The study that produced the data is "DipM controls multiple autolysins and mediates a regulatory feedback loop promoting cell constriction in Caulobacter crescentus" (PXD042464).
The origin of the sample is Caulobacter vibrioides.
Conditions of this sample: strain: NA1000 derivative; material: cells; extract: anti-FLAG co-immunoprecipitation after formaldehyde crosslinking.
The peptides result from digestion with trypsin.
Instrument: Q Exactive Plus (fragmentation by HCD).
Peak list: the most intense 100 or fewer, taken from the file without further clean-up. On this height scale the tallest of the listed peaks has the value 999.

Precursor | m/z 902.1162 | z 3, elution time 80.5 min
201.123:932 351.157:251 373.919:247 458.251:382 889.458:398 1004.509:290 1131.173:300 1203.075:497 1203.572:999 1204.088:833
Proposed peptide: SLVPFDDRDGWIWLDGQFVPWR
Posterior probability: 0.60
Labelled peaks: b2 = 201.123; y3 = 458.251; y7 = 889.458; y19²⁺ = 1203.075; y19²⁺+i = 1203.572